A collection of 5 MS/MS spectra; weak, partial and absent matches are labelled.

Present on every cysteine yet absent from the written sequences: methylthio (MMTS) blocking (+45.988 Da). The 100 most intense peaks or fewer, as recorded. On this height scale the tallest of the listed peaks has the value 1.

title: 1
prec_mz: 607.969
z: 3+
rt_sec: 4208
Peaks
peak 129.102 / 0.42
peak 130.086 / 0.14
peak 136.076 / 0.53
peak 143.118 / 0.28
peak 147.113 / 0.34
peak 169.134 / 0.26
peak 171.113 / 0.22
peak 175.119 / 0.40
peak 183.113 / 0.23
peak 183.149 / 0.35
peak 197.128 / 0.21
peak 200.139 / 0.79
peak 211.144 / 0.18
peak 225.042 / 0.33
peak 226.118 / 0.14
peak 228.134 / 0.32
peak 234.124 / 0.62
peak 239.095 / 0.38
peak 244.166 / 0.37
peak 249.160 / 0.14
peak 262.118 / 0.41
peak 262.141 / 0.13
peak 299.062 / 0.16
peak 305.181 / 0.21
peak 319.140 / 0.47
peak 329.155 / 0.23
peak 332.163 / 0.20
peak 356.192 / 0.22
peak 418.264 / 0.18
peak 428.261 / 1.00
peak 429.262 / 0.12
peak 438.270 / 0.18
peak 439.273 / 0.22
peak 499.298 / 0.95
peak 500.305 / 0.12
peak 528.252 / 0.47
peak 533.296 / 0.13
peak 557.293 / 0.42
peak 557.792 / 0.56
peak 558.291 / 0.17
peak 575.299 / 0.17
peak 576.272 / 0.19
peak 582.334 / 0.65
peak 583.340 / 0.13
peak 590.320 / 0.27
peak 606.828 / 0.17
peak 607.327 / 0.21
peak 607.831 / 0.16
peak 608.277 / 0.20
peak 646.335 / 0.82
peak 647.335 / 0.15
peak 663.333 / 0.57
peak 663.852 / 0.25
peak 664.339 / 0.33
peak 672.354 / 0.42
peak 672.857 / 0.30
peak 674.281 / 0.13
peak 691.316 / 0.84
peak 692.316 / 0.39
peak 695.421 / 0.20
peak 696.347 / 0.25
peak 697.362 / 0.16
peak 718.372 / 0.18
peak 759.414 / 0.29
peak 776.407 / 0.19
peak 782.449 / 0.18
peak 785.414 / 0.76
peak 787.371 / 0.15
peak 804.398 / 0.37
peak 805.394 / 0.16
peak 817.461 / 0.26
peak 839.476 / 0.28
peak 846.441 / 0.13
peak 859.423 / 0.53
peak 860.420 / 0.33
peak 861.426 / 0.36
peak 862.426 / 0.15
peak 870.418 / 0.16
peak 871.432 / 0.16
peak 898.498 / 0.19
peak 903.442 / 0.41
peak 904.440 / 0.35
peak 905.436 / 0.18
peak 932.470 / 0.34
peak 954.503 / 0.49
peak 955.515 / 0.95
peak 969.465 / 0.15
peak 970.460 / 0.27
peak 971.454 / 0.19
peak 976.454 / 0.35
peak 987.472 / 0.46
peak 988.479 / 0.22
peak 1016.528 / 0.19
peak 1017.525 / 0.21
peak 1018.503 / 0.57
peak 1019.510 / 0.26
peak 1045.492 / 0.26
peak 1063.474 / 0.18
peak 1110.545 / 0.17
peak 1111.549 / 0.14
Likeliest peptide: QRENYLGN(deam)SLM(ox)APVGR (0.98)
Ions assigned:
| m/z | ion |
|---|---|
| 136.076 | imm Y |
| 175.119 | y1 |
| 332.163 | internal LM(ox)A |
| 428.261 | y4 |
| 429.262 | y4+i |
| 499.298 | y5 |
| 500.305 | y5+i |
| 528.252 | b4 |
| 557.293 | y11-18^2 |
| 557.792 | y11-18^2+i |
| 558.291 | y11-18^2+2i |
| 582.334 | y6-64 |
| 583.340 | y6-64+i |
| 646.335 | y6 |
| 647.335 | y6+i |
| 691.316 | b5 |
| 692.316 | b5+i |
| 695.421 | y7-64 |
| 759.414 | y7 |
| 776.407 | a6 |
| 782.449 | y8-64 |
| 787.371 | b6-17 |
| 804.398 | b6 |
| 861.426 | b7 |
| 862.426 | b7+i |
| 954.503 | y10-64 |
| 976.454 | b8 |
| 1018.503 | y10 |
| 1019.510 | y10+i |
| 1063.474 | b9 |

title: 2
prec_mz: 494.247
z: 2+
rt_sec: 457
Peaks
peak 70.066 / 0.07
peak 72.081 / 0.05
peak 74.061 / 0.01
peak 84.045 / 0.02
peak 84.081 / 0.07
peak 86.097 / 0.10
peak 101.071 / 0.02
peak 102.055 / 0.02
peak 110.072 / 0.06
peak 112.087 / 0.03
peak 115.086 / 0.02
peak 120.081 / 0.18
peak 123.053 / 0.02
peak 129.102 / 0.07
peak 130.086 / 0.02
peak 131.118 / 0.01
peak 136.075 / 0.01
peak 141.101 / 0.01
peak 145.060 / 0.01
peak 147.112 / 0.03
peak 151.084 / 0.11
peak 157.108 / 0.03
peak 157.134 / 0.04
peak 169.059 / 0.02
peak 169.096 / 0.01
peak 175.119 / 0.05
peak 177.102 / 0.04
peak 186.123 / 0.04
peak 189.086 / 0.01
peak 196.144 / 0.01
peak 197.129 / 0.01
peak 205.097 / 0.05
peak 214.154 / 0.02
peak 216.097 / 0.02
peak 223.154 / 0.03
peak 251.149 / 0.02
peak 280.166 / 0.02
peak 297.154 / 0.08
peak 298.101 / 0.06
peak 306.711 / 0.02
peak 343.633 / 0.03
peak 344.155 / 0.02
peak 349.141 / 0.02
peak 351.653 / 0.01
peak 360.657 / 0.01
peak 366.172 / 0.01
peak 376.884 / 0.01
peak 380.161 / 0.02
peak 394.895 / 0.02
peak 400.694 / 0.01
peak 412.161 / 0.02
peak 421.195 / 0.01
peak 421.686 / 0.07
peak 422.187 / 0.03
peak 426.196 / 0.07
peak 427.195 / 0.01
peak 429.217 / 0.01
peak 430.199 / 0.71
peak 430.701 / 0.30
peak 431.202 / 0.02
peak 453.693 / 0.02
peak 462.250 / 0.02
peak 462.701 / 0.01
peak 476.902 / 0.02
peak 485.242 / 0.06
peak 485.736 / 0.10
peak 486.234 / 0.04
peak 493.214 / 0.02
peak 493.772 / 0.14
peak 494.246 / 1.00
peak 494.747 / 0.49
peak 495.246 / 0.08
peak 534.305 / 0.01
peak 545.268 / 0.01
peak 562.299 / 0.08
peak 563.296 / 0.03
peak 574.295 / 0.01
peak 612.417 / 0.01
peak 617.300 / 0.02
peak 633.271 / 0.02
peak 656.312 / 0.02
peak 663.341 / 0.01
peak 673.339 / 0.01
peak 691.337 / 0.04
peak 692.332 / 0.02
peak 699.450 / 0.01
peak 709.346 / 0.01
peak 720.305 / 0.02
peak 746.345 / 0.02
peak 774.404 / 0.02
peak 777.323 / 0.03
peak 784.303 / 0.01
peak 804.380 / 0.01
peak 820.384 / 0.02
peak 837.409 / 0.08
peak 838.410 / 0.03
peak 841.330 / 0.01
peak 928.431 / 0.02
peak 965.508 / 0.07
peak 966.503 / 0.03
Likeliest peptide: no confident match

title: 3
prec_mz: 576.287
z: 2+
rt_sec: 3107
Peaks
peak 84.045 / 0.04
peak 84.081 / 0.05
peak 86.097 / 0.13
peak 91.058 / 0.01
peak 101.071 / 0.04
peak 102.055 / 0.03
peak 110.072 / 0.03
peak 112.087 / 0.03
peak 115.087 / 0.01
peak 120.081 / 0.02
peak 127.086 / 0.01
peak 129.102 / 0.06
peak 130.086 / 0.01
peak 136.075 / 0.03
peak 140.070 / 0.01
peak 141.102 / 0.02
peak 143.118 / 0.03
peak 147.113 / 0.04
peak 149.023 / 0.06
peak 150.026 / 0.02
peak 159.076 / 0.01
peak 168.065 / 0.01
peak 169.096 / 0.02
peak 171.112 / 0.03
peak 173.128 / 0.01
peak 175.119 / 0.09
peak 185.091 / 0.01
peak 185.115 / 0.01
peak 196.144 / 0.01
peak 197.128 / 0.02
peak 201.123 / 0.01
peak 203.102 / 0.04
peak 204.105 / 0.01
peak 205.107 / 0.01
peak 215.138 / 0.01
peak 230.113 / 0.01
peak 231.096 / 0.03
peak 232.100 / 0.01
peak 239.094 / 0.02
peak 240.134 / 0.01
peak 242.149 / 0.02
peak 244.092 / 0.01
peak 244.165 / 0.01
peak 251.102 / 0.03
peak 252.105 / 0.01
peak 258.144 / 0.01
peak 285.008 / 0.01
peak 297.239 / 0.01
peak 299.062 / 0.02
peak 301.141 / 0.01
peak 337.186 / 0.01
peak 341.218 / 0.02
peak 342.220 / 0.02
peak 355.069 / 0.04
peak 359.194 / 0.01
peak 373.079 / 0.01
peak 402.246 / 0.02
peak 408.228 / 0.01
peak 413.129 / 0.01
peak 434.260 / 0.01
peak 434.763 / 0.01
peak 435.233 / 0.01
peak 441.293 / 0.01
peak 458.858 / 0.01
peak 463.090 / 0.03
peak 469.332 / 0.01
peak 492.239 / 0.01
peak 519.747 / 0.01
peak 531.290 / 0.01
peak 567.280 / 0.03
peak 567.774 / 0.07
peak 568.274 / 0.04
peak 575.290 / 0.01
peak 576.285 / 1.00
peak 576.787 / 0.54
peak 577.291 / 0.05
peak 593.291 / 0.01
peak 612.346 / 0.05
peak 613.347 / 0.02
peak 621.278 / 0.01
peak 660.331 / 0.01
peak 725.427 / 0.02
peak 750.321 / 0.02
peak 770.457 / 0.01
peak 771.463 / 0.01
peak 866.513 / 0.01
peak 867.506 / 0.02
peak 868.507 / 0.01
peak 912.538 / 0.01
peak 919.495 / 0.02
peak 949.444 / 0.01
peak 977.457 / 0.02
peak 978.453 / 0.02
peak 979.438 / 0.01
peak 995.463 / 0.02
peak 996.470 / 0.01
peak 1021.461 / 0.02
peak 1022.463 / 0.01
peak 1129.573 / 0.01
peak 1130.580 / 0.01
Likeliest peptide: IGAVEEELNR with a sodium ion in place of a proton (+21.982 Da); the site is not settled (0.90)
Ions assigned:
| m/z | ion |
|---|---|
| 84.045 | imm E-18 |
| 86.097 | imm L/I |
| 102.055 | imm E |
| 112.087 | imm R-17 |
| 143.118 | a2 |
| 171.112 | b2 |
| 175.119 | y1 |
| 242.149 | b3 |
| 341.218 | b4 |
| 402.246 | y3 |
| 492.239 | b5 |
| 519.747 | y9^2 |
| 531.290 | y4 |
| 567.280 | parent-18^2 |
| 567.774 | parent-17^2 |
| 568.274 | parent-17^2+i |
| 576.285 | parent^2 |
| 576.787 | parent^2+i |
| 577.291 | parent^2+2i |
| 593.291 | a6 |
| 621.278 | b6 |
| 660.331 | y5 |
| 750.321 | b7 |
| 977.457 | b9 |
| 978.453 | b9+i |
| 1021.461 | y9-17 |
| 1022.463 | y9-17+i |

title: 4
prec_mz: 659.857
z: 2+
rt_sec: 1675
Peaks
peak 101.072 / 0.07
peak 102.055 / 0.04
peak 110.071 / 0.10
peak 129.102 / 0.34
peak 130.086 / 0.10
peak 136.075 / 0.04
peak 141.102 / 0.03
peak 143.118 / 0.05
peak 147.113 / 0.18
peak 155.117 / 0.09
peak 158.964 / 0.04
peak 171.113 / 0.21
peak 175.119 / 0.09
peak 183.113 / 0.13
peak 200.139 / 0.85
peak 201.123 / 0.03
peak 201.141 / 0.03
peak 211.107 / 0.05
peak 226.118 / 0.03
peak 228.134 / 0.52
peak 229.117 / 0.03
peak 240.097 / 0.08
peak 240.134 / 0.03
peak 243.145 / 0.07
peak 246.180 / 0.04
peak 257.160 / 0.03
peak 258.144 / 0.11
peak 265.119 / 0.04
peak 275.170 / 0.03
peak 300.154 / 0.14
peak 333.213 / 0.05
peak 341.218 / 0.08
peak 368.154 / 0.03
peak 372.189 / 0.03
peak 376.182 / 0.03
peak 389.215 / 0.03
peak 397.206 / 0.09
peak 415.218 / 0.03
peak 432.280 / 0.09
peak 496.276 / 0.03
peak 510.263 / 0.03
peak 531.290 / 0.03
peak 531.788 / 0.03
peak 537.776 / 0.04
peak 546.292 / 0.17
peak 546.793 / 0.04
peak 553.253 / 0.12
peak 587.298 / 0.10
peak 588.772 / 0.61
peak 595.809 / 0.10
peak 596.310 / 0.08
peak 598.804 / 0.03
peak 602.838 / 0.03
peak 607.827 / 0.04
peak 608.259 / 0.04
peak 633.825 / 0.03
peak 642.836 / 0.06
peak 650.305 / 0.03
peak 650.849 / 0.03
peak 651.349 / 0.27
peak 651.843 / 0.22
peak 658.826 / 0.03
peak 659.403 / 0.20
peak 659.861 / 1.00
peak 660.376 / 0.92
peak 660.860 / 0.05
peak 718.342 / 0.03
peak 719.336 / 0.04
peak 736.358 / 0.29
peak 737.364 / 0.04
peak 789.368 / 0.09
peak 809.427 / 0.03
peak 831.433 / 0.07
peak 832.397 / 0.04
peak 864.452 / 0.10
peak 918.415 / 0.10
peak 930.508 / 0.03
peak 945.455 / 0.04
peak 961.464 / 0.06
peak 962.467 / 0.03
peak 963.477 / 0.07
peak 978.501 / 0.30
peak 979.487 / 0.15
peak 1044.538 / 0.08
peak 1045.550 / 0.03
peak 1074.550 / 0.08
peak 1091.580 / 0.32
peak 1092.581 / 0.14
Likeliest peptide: NILNKPEVNQK + a sodium ion in place of a proton (+21.982 Da) (site open) (0.90)
Ions assigned:
| m/z | ion |
|---|---|
| 101.072 | imm Q |
| 129.102 | y1-18 |
| 130.086 | y1-17 |
| 147.113 | y1 |
| 200.139 | a2 |
| 201.141 | a2+i |
| 211.107 | b2-17 |
| 228.134 | b2 |
| 243.145 | internal NK |
| 257.160 | y2-18 |
| 258.144 | y2-17 |
| 275.170 | y2 |
| 341.218 | b3 |
| 372.189 | y3-17 |
| 389.215 | y3 |
| 537.776 | y9-17^2 |
| 546.292 | y9^2 |
| 546.793 | y9^2+i |
| 602.838 | y10^2 |
| 650.849 | parent-18^2 |
| 651.349 | parent-17^2 |
| 659.861 | parent^2 |
| 718.342 | y6-18 |
| 719.336 | y6-17 |
| 736.358 | y6 |
| 737.364 | y6+i |
| 831.433 | b7 |
| 864.452 | y7 |
| 930.508 | b8 |
| 961.464 | y8-17 |
| 962.467 | y8-17+i |
| 978.501 | y8 |
| 1044.538 | b9 |
| 1045.550 | b9+i |
| 1074.550 | y9-17 |
| 1091.580 | y9 |
| 1092.581 | y9+i |

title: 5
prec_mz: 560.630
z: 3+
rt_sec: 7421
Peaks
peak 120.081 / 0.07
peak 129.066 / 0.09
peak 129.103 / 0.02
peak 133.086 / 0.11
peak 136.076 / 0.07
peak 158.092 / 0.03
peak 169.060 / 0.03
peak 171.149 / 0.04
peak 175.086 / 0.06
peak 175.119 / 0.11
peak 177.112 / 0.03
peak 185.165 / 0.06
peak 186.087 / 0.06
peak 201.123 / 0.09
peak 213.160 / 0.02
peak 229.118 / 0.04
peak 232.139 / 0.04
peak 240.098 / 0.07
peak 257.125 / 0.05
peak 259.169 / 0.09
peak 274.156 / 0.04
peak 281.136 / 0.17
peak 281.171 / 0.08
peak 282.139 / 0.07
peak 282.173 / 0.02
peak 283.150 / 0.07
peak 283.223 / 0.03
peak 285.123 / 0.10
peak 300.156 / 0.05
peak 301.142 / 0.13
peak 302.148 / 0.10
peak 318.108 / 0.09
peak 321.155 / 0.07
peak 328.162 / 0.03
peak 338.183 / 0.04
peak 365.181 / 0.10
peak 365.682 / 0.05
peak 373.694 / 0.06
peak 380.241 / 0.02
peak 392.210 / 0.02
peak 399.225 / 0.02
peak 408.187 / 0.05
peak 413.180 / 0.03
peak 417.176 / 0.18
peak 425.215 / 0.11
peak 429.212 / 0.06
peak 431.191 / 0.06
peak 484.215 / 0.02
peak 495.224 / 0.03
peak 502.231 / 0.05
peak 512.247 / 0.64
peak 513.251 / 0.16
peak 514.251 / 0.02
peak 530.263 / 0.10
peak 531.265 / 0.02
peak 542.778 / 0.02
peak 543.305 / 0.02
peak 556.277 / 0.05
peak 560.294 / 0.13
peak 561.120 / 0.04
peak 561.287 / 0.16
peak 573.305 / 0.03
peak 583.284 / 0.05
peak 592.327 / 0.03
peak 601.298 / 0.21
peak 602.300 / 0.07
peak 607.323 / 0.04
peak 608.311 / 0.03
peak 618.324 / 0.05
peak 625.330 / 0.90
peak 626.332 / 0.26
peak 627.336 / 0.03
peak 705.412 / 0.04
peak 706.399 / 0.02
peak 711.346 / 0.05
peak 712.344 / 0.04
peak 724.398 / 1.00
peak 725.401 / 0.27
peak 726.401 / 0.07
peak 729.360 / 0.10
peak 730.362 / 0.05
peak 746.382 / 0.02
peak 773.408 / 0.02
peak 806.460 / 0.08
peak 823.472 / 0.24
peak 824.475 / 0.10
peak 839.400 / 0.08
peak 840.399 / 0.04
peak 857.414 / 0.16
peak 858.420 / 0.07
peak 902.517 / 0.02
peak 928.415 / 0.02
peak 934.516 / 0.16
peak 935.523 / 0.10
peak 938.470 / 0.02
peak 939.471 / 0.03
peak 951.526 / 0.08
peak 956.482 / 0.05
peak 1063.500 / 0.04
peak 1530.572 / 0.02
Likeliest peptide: VW(ox)DLAQQVVLSSYR (0.75)
Ions assigned:
| m/z | ion |
|---|---|
| 136.076 | imm Y |
| 158.092 | y1-17 |
| 175.119 | y1 |
| 185.165 | internal VL-28 |
| 201.123 | internal LS |
| 213.160 | internal VL |
| 229.118 | internal DL |
| 257.125 | internal QQ |
| 274.156 | a2 |
| 300.156 | internal DLA |
| 318.108 | internal W(ox)D |
| 321.155 | y2-17 |
| 328.162 | internal AQQ |
| 338.183 | y2 |
| 408.187 | y3-17 |
| 417.176 | b3 |
| 425.215 | y3 |
| 431.191 | internal W(ox)DL |
| 495.224 | y4-17 |
| 502.231 | internal W(ox)DLA |
| 512.247 | y4 |
| 513.251 | y4+i |
| 514.251 | y4+2i |
| 530.263 | b4 |
| 531.265 | b4+i |
| 573.305 | a5 |
| 583.284 | b5-18 |
| 601.298 | b5 |
| 602.300 | b5+i |
| 607.323 | y5-18 |
| 608.311 | y5-17 |
| 625.330 | y5 |
| 626.332 | y5+i |
| 627.336 | y5+2i |
| 711.346 | b6-18 |
| 712.344 | b6-18+i |
| 724.398 | y6 |
| 725.401 | y6+i |
| 726.401 | y6+2i |
| 729.360 | b6 |
| 730.362 | b6+i |
| 823.472 | y7 |
| 824.475 | y7+i |
| 839.400 | b7-18 |
| 840.399 | b7-18+i |
| 857.414 | b7 |
| 858.420 | b7+i |
| 938.470 | b8-18 |
| 939.471 | b8-18+i |
| 951.526 | y8 |
| 956.482 | b8 |

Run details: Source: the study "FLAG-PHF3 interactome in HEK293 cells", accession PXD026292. The specimen is from Homo sapiens. Recorded for this sample: strain: HEK293T; material: cells (anti-FLAG immunoprecipitate); treatment: empty vector control; time: 48 h after transfection; extract: glycine eluate, trypsin digest. Digestion: trypsin. MS/MS on Q Exactive, fragmentation by HCD.